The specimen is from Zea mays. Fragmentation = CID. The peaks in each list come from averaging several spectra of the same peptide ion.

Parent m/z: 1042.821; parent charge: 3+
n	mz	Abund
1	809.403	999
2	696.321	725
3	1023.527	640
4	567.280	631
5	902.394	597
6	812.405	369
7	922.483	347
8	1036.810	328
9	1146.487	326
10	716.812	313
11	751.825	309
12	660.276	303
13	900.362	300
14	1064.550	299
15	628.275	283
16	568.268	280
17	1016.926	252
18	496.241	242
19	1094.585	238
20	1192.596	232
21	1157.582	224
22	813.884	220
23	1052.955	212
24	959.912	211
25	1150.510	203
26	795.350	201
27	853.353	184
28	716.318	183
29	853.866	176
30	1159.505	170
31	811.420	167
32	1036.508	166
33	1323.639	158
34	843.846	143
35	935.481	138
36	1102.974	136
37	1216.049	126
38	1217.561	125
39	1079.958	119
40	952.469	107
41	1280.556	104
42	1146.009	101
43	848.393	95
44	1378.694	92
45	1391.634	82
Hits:
1. SDSASDHSIFVGDLASDVNDATLLEAFSSR | fairly high
Mods: none | Molecular formula: C132H204N36O52 | Monoisotopic mass: 3125.4425 Da | Explained intensity: 67% | Bond coverage: 13 of 29 | Stretches of unproven order: S1-I9, F10-V11, G12-L14, D17-V18, N19-D20, F27-R30
Ion assignments: 496.241 (y4); 567.280 (y5); 696.321 (y6); 716.318 (b14²⁺); 716.812 (b14²⁺ iso1); 751.825 (b15²⁺); 795.350 (b16²⁺); 809.403 (y7); 843.846 (b17-H2O²⁺); 848.393 (y16²⁺); 900.362 (b9); 902.394 (b18²⁺); 922.483 (y8); 1016.926 (b20²⁺); 1023.527 (y9); 1036.810 (parent-H2O³⁺); 1094.585 (y10); 1102.974 (b22²⁺); 1146.487 (b11); 1150.510 (b23-H2O²⁺); 1159.505 (b23²⁺); 1192.596 (y11-NH3); 1216.049 (b24²⁺); 1280.556 (b25²⁺); 1323.639 (y12)